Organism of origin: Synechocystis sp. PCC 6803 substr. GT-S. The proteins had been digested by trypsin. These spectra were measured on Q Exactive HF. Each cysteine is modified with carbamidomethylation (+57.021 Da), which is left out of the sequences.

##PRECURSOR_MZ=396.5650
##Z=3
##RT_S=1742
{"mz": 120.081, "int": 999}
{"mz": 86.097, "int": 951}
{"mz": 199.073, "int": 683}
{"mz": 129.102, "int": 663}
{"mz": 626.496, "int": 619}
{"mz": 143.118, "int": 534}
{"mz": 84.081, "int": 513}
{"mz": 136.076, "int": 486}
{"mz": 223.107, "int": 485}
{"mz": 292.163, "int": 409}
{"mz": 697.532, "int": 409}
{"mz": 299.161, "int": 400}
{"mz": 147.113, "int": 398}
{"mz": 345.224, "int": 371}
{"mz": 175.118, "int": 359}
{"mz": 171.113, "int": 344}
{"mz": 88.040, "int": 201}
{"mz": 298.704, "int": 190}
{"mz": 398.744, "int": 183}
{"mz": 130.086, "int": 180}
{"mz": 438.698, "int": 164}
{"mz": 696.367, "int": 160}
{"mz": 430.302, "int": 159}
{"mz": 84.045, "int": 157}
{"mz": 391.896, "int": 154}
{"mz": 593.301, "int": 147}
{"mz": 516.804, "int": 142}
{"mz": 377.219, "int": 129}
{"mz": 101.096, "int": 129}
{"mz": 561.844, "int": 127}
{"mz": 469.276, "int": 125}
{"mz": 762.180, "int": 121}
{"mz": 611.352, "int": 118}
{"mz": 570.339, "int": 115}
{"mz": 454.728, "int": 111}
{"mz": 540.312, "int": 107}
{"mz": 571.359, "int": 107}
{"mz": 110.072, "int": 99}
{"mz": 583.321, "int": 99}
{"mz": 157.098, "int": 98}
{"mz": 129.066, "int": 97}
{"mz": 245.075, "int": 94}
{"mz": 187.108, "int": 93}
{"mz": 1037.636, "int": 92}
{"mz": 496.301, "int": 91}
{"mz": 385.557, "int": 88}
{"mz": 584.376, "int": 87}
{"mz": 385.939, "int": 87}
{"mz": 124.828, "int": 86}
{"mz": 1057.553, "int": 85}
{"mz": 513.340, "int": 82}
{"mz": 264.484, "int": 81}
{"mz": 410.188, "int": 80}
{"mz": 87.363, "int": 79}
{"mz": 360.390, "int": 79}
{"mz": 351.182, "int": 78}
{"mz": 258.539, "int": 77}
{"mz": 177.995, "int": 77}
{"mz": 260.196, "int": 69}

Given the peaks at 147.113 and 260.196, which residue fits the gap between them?
The gap comes to 113.083. The residue that fits is leucine or isoleucine (L/I), residue mass 113.084.

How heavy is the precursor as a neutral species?
1186.673 Da [(m/z − 1.00728) × 3].

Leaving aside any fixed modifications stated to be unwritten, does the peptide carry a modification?
Yes, record oxidation on M8.

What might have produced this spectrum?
{"KPVSGAAM[+15.9949]GLIK": 0.99}

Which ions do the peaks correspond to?
imm L/I 86.097, y1-H2O 129.102, imm K-NH3 84.081, y1 147.113, y1-NH3 130.086, y4 430.302, b5 469.276, b7 611.352, b6 540.312, y6-CH4SO 584.376, y5-CH4SO 513.340, y2 260.196

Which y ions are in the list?
y1, y2 and y4.

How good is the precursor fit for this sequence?
The error is -1.0 ppm relative to the theoretical m/z of 396.5654.

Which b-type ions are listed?
b5, b6 and b7.

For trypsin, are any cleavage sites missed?
None were missed.